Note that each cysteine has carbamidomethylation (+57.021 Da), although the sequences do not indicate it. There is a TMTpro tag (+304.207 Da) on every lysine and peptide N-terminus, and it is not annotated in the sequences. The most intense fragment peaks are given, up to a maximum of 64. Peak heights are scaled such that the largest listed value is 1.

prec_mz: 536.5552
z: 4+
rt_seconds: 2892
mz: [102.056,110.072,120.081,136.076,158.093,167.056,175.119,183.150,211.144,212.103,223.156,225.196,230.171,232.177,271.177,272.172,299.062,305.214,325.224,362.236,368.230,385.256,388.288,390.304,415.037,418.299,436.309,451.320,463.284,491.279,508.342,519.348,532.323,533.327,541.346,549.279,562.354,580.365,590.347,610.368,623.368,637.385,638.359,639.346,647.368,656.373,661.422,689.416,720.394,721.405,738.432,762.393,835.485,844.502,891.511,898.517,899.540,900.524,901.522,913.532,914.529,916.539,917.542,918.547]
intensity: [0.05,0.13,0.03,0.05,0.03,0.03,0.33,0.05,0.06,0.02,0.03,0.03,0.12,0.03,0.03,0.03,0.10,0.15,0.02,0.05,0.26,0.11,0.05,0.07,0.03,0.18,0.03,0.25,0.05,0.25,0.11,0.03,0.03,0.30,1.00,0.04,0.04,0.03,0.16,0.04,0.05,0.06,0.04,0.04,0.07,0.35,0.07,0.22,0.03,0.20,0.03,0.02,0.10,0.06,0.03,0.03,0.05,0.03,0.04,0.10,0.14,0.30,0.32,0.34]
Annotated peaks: 451.320: y1 +K, 580.365: y2 +E, 637.385: y3 +G, 738.432: y4 +T, 835.485: y5 +P, 362.236: b1 +G, 491.279: b2 +E, 590.347: b3 +V, 647.368: b4 +G, 721.405: y4-NH3, 463.284: a2, 562.354: a3, 102.056: Imm-E, 110.072: Imm-H, 305.214: cleaved tag
Peptide: GEVGPNTVHIPTGEK
Certainty: 0.99
Molecular formula: C82[13C]14H157N21[15N]4O29 | Matched intensity: 22% | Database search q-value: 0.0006 | Neutral mass: 2142.192 Da | Stretches of unproven order: P5-I10

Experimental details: The sample was prepared from Arabidopsis thaliana. Experimental condition: material: seedlings; medium: MS solid medium. Proteins were digested with trypsin. Note that the data were acquired on Q Exactive HF with HCD fragmentation.